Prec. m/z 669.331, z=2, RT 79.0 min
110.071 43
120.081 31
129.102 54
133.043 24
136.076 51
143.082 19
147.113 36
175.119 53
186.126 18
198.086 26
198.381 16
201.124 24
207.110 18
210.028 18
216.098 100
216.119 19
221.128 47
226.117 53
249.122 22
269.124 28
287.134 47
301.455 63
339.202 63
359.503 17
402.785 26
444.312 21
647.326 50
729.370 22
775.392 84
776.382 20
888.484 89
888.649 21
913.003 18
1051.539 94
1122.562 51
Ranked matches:
- NTAYLQMNNLR | 0.99
Modified residues: none
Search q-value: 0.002
Protein match: IgG heavy chain (A0A480WYE0)
Protein positions: 44-54
Species: Sus scrofa
Precursor neutral mass: 1336.647 Da
Cleavage: one end was not made by the enzyme
Order not shown by the fragments: N1-T2, M7-L10
Marked peaks: 175.12 (y1), 647.33 (y5), 775.39 (y6), 888.48 (y7), 1051.54 (y8), 1122.56 (y9), 216.10 (b2), 287.13 (b3), 198.09 (b2-H2O), 269.12 (b3-H2O), 136.08 (immonium Y)

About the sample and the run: The sample originates from Sus scrofa domesticus. Digestion protease: trypsin. Measured on Q Exactive HF (HCD).